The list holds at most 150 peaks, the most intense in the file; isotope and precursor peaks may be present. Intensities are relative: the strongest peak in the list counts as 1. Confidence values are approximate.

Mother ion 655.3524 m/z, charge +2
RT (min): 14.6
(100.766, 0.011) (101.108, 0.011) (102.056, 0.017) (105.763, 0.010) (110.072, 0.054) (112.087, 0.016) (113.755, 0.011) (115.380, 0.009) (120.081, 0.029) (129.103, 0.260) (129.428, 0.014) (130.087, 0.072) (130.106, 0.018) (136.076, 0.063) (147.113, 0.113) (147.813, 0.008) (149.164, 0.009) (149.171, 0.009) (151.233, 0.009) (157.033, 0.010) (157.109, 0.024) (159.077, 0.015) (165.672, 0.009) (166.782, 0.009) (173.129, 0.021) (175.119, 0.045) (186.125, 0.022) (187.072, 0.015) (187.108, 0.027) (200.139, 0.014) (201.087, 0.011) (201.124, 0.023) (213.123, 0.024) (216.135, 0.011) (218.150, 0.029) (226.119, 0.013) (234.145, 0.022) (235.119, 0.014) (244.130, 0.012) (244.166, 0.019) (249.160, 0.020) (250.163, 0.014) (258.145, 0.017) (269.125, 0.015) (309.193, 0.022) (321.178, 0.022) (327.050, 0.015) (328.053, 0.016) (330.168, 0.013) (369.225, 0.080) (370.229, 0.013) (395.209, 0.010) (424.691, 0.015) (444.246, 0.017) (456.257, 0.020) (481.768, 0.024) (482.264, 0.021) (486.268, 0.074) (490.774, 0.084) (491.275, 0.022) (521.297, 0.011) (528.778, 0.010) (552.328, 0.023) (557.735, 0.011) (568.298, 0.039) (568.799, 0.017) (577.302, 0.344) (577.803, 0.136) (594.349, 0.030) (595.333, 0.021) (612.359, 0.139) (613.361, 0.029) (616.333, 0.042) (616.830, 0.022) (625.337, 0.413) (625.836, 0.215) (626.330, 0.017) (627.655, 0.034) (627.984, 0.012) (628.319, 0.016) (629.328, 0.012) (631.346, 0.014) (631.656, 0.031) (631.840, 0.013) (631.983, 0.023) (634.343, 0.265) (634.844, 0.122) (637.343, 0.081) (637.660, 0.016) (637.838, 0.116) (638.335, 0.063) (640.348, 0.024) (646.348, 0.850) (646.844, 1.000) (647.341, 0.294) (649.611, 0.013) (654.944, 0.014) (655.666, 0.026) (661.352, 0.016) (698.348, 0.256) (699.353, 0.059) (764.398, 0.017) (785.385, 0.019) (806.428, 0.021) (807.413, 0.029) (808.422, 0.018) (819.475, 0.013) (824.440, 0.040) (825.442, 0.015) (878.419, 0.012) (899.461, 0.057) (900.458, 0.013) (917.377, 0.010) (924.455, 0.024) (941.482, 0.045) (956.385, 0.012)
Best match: SIERPDSRPPR
Confidence: 0.99
Lower-ranked matches: n/a
Molecular formula: C54H92N20O18
Mass error: +0.3 ppm
Intensity explained: 49%
Bonds covered: 7 of 10
Measured neutral mass: 1308.690 Da
Peptide ends: one end was not made by the enzyme
Stretches of unproven order: S1-I2, P5-D6
Annotated peaks:
- 646.844: precursor-NH3(2+)
- 646.348: precursor-H2O(2+)
- 647.341: precursor-NH3(2+) M+1
- 698.348: b6
- 612.359: y5
- 490.774: y8(2+)
- 369.225: y3
- 486.268: b4
- 699.353: b6 M+1
- 941.482: b8
- 175.119: y1
- 824.440: y7
- 568.298: b10(2+)
- 594.349: y5-H2O
- 613.361: y5 M+1
- 807.413: y7-NH3
- 157.109: y1-H2O
- 481.768: y8-H2O(2+)
- 924.455: b8-NH3
- 201.124: b2
- 491.275: y8(2+) M+1
- 806.428: y7-H2O
- 595.333: y5-NH3
- 173.129: a2
- 785.385: b7
- 808.422: y7-NH3 M+1
- 102.056: immonium E
- 568.799: b10(2+) M+1
- 112.087: immonium R-NH3
- 825.442: y7 M+1
- 370.229: y3 M+1
- 330.168: b3

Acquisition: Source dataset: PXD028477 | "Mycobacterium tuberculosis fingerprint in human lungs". The study covers Homo sapiens and Mycobacterium tuberculosis H37Rv. Conditions of this sample: material: exhaled breath condensate; extract: total protein, trypsin digest. Digestion enzyme: trypsin. These spectra were measured on Q Exactive HF-X.